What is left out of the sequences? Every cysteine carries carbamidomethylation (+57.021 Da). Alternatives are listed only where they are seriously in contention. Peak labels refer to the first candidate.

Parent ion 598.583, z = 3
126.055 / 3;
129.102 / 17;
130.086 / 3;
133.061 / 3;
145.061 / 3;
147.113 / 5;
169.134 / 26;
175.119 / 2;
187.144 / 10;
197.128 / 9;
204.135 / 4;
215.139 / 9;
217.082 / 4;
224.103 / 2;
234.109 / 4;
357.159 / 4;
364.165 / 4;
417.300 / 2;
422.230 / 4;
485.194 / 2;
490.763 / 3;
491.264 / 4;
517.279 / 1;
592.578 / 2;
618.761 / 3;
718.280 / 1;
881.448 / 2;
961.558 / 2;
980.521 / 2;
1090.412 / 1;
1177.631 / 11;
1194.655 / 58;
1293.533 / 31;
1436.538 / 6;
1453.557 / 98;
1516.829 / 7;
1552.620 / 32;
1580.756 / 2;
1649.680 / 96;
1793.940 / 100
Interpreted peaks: 1453.56 -> y13 | 1649.68 -> y15 | 1552.62 -> y14 | 1293.53 -> y12 | 169.13 -> internal PV-CO | 129.10 -> y1-H2O | 197.13 -> internal PV | 1436.54 -> y13-NH3 | 147.11 -> y1 | 357.16 -> internal PVC | 204.14 -> y2 | 364.17 -> y3 | 145.06 -> b2 | 130.09 -> y1-NH3 | 618.76 -> y11^2 | 592.58 -> precursor-H2O^3 | 224.10 -> b3-H2O | 718.28 -> y13-H2O^2
Sequences that fit:
1) GSPVCGGPDRGTCECGK [very high, 99%]
Mods: only the fixed ones | Elemental formula: C68H112N24O27S3 | Calculated mass: 1792.7291 Da | Bond coverage: 8 of 16 | Source protein: Integrin beta (NEMVEDRAFT_v1g91193, A7RRW0) | Taxon: Nematostella vectensis | Precursor neutral mass: 1792.727 Da | Order taken from the database: G1-S2, G7-E14

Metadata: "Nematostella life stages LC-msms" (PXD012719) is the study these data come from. The sample material stems from Nematostella vectensis. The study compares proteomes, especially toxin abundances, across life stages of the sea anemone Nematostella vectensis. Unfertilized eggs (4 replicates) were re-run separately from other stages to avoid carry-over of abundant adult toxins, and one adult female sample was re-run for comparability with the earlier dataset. Proteolysis was carried out with trypsin. Source instrument: Q Exactive. Peaks come from MaxQuant's processed lists, in which most multiply charged fragments are given as 1+.